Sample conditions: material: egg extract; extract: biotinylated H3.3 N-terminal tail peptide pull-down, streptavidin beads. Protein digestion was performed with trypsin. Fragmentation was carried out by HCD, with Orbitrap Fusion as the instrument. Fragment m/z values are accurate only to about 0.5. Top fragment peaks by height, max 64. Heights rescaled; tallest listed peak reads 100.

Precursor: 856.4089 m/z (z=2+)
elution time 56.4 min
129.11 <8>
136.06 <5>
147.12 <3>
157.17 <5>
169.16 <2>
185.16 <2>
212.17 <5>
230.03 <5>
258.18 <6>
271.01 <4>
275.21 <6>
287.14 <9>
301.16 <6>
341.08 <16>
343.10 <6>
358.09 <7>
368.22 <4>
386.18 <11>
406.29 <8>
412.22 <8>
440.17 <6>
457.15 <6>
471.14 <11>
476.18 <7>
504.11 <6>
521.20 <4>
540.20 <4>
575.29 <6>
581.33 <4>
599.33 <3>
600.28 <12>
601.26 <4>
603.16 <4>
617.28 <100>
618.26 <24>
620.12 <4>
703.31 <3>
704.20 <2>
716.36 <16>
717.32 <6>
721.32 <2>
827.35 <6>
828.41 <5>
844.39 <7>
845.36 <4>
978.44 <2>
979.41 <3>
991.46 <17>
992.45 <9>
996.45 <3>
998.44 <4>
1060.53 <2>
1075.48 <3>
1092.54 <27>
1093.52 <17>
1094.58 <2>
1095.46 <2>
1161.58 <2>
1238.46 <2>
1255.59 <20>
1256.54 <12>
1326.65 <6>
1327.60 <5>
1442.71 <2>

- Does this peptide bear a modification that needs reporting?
  Modifications to report: none.

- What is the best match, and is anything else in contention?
  VGNDAYTFQVPNMQK
Chance of being right: 99%

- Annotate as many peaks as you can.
  y1 147.12 | y2 275.21 | y3 406.29 | y5 617.28 | y6 716.36 | y7 844.39 | y8 991.46 | y9 1092.54 | y10 1255.59 | y11 1326.65 | b2 157.17 | b3 271.01 | b4 386.18 | b5 457.15 | b6 620.12 | b7 721.32 | b9 996.45 | b10 1095.46 | y2-NH3 258.18 | y5-H2O 599.33 | y5-NH3 600.28 | y7-NH3 827.35 | y9-NH3 1075.48 | b4-H2O 368.22 | b5-NH3 440.17 | b6-NH3 603.16 | b7-H2O 703.31 | b9-H2O 978.44 | b9-NH3 979.41 | a4 358.09 | a2 or y1-H2O 129.11 | Y immonium 136.06 | y5-NH3 13C 601.26 | y5 13C 618.26 | y6 13C 717.32 | y7 13C 845.36 | y8 13C 992.45 | y9 13C 1093.52 | y10 13C 1256.54 | y11 13C 1327.60

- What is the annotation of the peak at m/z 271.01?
  Ion: b3. m/z: 271.01. Corresponds to the first 3 residues (VGN), charge 1+.